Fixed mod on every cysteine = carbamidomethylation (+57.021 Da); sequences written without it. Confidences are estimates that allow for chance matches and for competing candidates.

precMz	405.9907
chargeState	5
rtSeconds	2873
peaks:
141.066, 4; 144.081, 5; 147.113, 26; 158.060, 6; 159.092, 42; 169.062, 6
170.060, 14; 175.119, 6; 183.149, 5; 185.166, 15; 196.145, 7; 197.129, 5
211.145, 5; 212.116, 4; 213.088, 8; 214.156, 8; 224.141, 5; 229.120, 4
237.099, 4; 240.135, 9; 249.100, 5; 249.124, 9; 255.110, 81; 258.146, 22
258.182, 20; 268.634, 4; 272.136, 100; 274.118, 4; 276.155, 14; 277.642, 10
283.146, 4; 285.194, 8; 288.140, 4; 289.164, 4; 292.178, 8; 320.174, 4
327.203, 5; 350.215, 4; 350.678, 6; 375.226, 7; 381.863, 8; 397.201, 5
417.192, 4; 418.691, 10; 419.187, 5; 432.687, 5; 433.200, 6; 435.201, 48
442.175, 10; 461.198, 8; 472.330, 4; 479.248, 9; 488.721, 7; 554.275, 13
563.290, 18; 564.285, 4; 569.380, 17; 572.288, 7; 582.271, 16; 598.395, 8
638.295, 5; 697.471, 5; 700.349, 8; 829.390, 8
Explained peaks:
mz,ion
147.113,y1
159.092,immonium W
229.120,int VE
255.110,b2-NH3
258.146,y2-H2O
272.136,b2
276.155,y2
288.140,int GMV
292.178,int RY-CO
320.174,int RY
350.678,y6²⁺
375.226,y3
381.863,y9³⁺
417.192,b3-H2O
435.201,b3
479.248,y8²⁺
554.275,a4
563.290,y5
572.288,y9²⁺
582.271,b4
700.349,y6
829.390,y7
Best match: DRYFEGDWKEHGMVEK - 0.99
Modified residues: none | Intensity explained: 61% | Backbone bonds with an ion: 11 of 15 | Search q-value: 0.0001 | Species: Kuenenia stuttgartiensis | Precursor neutral mass: 2024.917 Da

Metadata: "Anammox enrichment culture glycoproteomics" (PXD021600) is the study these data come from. Species listed for the study: Candidatus Kuenenia stuttgartensis and Candidatus Brocadia sapporoensis. The study characterises the surface-layer protein glycosylation of anammox bacteria, mainly Ca. Kuenenia stuttgartiensis, using a new untargeted glycoproteomics approach that bins glycan masses from high-resolution shotgun proteomics data. Enrichment culture biomass and a gel-isolated putative surface-layer protein of Ca. Brocadia sapporoensis were analysed. Conditions of this sample: material: enrichment culture biomass. Enzyme used for proteolysis: trypsin. The spectra come from Q Exactive, and fragmentation was by HCD.